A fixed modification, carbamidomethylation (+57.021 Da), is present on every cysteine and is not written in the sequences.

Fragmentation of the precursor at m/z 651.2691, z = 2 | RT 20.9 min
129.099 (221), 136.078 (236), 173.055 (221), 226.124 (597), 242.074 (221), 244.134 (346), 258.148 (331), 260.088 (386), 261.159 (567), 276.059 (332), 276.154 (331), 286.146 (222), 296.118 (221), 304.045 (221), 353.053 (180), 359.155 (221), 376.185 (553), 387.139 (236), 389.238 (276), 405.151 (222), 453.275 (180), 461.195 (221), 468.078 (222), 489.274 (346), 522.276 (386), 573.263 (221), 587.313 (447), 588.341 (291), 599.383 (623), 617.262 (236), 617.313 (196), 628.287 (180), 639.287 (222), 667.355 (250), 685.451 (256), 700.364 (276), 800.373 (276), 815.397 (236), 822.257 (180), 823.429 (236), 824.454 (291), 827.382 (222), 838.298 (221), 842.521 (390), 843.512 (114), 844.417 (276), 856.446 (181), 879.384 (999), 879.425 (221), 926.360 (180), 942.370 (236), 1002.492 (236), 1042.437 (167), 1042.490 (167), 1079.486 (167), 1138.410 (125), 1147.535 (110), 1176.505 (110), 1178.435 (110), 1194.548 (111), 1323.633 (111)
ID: DGSYDM[+15.9949]QIDNK (firm, 99%)
Modifications: oxidation on M6 | Formula: C52H80N14O23S | Calculated mass: 1300.5241 Da | Matched intensity: 30% | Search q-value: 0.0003 | From protein: Methylcrotonoyl-CoA carboxylase subunit alpha, mitochondrial (Mccc1, Q99MR8) | Organism: Mus musculus | Measured neutral mass: 1300.524 Da
Identified fragments:
261.159  y2
376.185  y3
489.274  y4
879.384  y7
1042.437  y8
173.055  b2
260.088  b3
926.360  b8
244.134  y2-NH3
359.155  y3-NH3
700.364  y6-CH4SO
242.074  b3-H2O
1138.410  b10-NH3
136.078  Imm-Y

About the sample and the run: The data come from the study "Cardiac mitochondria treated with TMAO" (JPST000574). The specimen is from Mus musculus. The study asks whether trimethylamine N-oxide (TMAO), elevated when brown adipose tissue fails in heart failure, impairs cardiac mitochondria. Cardiac mitochondrial fractions from wild-type mice infused with TMAO or PBS were separated by SDS-PAGE; each lane was cut into 7 gel sections and each section digested and injected in duplicate. Conditions of this sample: run type: fraction series; material: cardiac mitochondria; extract: SDS-PAGE in-gel tryptic digest. The proteins underwent trypsin digestion. Measurements were performed with TripleTOF 5600 as the instrument.